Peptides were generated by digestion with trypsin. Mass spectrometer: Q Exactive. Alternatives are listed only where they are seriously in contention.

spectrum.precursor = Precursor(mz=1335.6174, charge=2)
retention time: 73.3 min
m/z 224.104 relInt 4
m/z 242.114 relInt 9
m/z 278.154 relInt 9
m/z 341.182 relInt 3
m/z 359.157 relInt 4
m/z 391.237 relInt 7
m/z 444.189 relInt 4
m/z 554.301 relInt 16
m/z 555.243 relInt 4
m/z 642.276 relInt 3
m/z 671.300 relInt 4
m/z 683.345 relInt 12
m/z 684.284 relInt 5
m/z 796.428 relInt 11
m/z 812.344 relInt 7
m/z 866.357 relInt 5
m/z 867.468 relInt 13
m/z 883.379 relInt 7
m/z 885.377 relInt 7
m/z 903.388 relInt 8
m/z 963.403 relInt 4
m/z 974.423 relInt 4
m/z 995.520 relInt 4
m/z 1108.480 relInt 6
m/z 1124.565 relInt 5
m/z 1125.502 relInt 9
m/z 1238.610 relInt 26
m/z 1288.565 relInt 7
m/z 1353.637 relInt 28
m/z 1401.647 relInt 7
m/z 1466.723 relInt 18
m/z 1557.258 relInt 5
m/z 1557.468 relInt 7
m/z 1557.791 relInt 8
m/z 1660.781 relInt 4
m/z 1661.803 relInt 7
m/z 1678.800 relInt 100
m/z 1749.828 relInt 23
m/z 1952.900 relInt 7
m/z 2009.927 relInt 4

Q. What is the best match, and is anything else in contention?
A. {"ATSVGDEGGFAPDLDNEQALEYIMK": "99%"}

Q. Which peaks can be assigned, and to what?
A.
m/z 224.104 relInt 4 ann ?
m/z 242.114 relInt 9 ann b3-H2O+
m/z 278.154 relInt 9 ann y2+
m/z 341.182 relInt 3 ann b4-H2O+
m/z 359.157 relInt 4 ann int SVGD
m/z 391.237 relInt 7 ann y3+
m/z 444.189 relInt 4 ann ?
m/z 554.301 relInt 16 ann y4+
m/z 555.243 relInt 4 ann int PDLDN
m/z 642.276 relInt 3 ann b7-H2O+
m/z 671.300 relInt 4 ann ?
m/z 683.345 relInt 12 ann y5+
m/z 684.284 relInt 5 ann int PDLDNE
m/z 796.428 relInt 11 ann y6+
m/z 812.344 relInt 7 ann ?
m/z 866.357 relInt 5 ann ?
m/z 867.468 relInt 13 ann y7+
m/z 883.379 relInt 7 ann ?
m/z 885.377 relInt 7 ann ?
m/z 903.388 relInt 8 ann b10-H2O+
m/z 963.403 relInt 4 ann ?
m/z 974.423 relInt 4 ann b11-H2O+
m/z 995.520 relInt 4 ann y8+
m/z 1108.480 relInt 6 ann ?
m/z 1124.565 relInt 5 ann y9+
m/z 1125.502 relInt 9 ann ?
m/z 1238.610 relInt 26 ann y10+
m/z 1288.565 relInt 7 ann ?
m/z 1353.637 relInt 28 ann y11+
m/z 1401.647 relInt 7 ann ?
m/z 1466.723 relInt 18 ann y12+
m/z 1557.258 relInt 5 ann ?
m/z 1557.468 relInt 7 ann ?
m/z 1557.791 relInt 8 ann ?
m/z 1660.781 relInt 4 ann y14-H2O+
m/z 1661.803 relInt 7 ann ?
m/z 1678.800 relInt 100 ann y14+
m/z 1749.828 relInt 23 ann y15+
m/z 1952.900 relInt 7 ann ?
m/z 2009.927 relInt 4 ann ?

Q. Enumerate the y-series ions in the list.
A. y2, y3, y4, y5, y6, y7, y8, y9, y10, y11, y12, y14 and y15.

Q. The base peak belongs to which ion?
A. Ion y14+ is the peak at m/z 1678.800: the last 14 residues (PDLDNEQALEYIMK), charge 1+.

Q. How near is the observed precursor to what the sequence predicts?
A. m/z calculated: 1335.6156. Resulting error: +1.3 ppm.

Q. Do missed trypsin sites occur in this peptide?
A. Zero.